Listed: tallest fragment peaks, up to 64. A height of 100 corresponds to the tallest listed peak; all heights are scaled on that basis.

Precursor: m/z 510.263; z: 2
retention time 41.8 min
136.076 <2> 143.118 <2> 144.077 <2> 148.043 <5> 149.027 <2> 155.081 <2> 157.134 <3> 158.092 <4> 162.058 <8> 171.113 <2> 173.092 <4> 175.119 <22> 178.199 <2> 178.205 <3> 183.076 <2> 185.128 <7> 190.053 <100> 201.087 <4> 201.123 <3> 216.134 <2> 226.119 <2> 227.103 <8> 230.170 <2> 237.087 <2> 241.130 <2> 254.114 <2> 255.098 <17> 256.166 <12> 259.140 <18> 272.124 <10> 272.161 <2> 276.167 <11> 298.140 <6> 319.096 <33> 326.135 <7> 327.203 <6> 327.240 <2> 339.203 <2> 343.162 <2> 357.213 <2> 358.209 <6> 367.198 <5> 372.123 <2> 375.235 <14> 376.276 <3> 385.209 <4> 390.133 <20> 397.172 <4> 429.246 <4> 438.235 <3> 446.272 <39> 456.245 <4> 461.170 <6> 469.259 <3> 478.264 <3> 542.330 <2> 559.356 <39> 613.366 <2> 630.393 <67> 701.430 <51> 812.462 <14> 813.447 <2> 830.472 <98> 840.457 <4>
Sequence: [Acetyl]-M[Oxidation]EAALAVTR, 99%
Mods: acetylation on the N-terminus and oxidation on M1
Monoisotopic mass: 1018.5117 Da
Bonds covered: 8 of 8
Residues whose order the peaks leave open: none
What each peak is: y1 = 175.119; y2 = 276.167; y3 = 375.235; y4 = 446.272; y5 = 559.356; y6 = 630.393; y7 = 701.430; y8 = 830.472; b1 = 190.053; b2 = 319.096; b3 = 390.133; b4 = 461.170; y1-NH3 = 158.092; y2-NH3 = 259.140; y3-NH3 = 358.209; y4-NH3 = 429.246; y5-NH3 = 542.330; y6-NH3 = 613.366; y8-H2O = 812.462; y8-NH3 = 813.447; b2-CH4SO = 255.098; b3-CH4SO = 326.135; b3-H2O = 372.123; b4-CH4SO = 397.172; a1 = 162.058; parent-CH4SO(2+) = 478.264; internal AV-CO = 143.118; internal AL-CO = 157.134; internal AV = 171.113; internal EA-CO = 173.092; internal EA-H2O = 183.076; internal AL = 185.128; internal EA = 201.087; internal VT = 201.123; internal EAA-H2O = 254.114; internal AAL = 256.166; internal EAA = 272.124; internal AVT = 272.161; internal AALA = 327.203; internal EAAL = 385.209

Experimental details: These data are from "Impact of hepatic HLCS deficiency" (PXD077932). This one is from Mus musculus. Conditions of this sample: run type: fraction series; material: liver; genotype: Hlcs floxed; time: 24 h fasted; tmt mix: eGFP-injected control and iCre-injected Hlcs liver knockout; fraction: 23. The proteins underwent trypsin digestion. Tandem mass spectra were obtained on Orbitrap Fusion Lumos by means of HCD fragmentation.